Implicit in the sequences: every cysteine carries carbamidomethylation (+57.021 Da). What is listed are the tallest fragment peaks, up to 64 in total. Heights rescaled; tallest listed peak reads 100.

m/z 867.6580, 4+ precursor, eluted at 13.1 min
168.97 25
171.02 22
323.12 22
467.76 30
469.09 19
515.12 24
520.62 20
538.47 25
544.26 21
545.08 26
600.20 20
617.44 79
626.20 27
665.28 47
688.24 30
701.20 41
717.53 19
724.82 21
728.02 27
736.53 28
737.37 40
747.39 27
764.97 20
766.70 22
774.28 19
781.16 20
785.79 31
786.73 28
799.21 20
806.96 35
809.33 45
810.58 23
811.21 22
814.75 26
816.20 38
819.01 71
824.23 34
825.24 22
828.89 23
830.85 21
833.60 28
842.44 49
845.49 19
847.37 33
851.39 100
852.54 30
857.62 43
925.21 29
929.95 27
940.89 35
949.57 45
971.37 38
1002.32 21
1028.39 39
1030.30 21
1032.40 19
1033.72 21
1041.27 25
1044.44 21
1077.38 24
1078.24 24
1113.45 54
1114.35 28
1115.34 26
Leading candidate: HMASSHSAPAQQPAASAAPVPSSSVSTTSQNSSSSK
Posterior probability: 0.90
Modifications: none; Calculated monoisotopic mass: 3466.6019 Da; Bond coverage: 10 of 35; Protein match: LD23810p (CG9346, Q7K0X5); Precursor neutral mass: 3466.603 Da; Order taken from the database: H1-A8, P9-Q12, P13-A14, A15-A17, P19-V20, P21-V25, S26-T27, Q30-K36
Peak assignments: 737.37 y7+ | 824.23 y8+ | 925.21 y9+ | 1113.45 y11+ | 809.33 b8+ | 617.44 b12++ | 701.20 b14++ | 816.20 b17++ | 851.39 b18++ | 949.57 b20++ | 1032.40 b22-H2O++ | 785.79 b25+++ or y16++ | 825.24 y8+ 13C | 1114.35 y11+ 13C

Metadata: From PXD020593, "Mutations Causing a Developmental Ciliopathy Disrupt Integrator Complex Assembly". The study's record names Drosophila melanogaster and Homo sapiens. The study identifies INTS13 germline variants in families with an oral-facial-digital ciliopathy and tests how they affect Integrator complex assembly. These runs are affinity pull-downs from nuclear extracts of S2 cells expressing tagged wild-type INTS13, the two patient-derived INTS13 variants, or INTS15, compared with control pull-downs, to identify co-purifying Integrator subunits. Experimental condition: strain: S2. Protein digestion was performed with trypsin. Note that the instrument was Orbitrap Fusion. Fragments were measured at unit resolution, so match them within 0.5 m/z.